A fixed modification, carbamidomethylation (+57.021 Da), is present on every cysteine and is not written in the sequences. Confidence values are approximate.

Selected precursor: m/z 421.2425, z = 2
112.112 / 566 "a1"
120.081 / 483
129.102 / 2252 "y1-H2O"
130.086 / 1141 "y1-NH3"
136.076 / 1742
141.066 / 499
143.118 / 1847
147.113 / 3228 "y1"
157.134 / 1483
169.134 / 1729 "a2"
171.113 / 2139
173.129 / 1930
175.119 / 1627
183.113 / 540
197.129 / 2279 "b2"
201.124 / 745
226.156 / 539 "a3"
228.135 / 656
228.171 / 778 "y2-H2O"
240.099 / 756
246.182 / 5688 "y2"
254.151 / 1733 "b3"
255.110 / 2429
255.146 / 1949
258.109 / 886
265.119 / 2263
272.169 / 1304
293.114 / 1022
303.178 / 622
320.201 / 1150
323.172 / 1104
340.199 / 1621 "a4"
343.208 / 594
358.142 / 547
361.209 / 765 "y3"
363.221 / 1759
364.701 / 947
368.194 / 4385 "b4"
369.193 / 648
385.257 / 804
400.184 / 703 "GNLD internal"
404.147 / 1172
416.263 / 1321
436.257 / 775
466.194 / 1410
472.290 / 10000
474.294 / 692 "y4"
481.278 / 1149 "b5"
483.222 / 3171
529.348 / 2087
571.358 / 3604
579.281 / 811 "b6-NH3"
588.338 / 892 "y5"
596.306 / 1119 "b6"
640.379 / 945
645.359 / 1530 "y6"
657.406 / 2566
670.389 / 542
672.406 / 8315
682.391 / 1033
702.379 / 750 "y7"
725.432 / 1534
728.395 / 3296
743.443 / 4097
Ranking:
1) (+26)-LGGNLDVK, probable, 85%
2) other, outside chance, 15%
Mods: an acetaldehyde adduct on the N-terminus | Theoretical neutral mass: 840.4705 Da | Intensity explained: 30% | Bonds covered: 7 of 7 | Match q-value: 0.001 | From protein: Probable voltage-dependent anion-selective channel (vdac-1, Q21752) | Residues: 55-62 | Measured neutral mass: 840.470 Da | Order taken from the database: none

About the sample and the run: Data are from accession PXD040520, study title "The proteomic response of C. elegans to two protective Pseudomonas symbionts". The sample was prepared from Caenorhabditis elegans. Sample conditions: material: whole body; genotype: wild type; treatment: Escherichia coli OP50 (control); time: 12 h post L4 (young adult); medium: peptone-free medium plates. Peptides were produced with trypsin as the protease. Acquisition details: instrument Orbitrap Fusion Lumos, fragmentation HCD.